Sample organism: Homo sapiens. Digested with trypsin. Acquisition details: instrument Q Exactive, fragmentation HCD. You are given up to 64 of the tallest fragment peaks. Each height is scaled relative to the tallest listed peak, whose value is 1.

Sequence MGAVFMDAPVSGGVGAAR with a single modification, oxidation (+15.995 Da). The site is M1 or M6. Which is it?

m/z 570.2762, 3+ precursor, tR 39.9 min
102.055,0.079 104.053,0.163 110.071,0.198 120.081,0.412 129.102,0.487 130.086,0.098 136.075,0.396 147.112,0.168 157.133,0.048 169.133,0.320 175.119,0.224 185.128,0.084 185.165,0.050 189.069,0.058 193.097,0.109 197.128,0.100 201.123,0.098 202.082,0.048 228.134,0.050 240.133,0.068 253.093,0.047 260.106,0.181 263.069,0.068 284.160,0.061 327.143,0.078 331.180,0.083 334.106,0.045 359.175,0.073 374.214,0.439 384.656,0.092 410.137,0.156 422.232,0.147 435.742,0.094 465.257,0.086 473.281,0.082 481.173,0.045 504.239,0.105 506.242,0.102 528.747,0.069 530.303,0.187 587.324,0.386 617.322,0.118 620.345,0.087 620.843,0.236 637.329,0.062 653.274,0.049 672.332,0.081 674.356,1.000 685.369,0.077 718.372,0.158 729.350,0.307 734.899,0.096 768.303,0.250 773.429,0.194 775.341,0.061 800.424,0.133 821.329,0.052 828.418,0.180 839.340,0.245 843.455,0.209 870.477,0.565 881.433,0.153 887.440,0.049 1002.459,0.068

The location is M6: MGAVFM[+15.9949]DAPVSGGVGAAR. On the basis of b3 at 260.106, b4 at 359.175 and b5 at 506.242, the site that fits is M6, not M1.

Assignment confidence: 99%
Marked peaks: {"y1": 175.119, "y4": 374.214, "y5": 473.281, "y6": 530.303, "y7": 587.324, "y8": 674.356, "y9": 773.429, "y10": 870.477, "y10++": 435.742, "b2": 189.069, "b3": 260.106, "b4": 359.175, "b5": 506.242, "b6": 653.274, "b7": 768.303, "b8": 839.340, "b8-CH4SO": 775.341, "b8-H2O": 821.329, "a4": 331.180, "internal-PV-CO": 169.133, "internal-PV": 197.128, "internal-SGG": 202.082, "internal-GAV": 228.134, "internal-M[+15.9949]D": 263.069, "internal-PVS": 284.160, "internal-M[+15.9949]DA": 334.106, "internal-FM[+15.9949]D": 410.137, "internal-FM[+15.9949]DA": 481.173, "imm(M)": 104.053, "imm(F)": 120.081}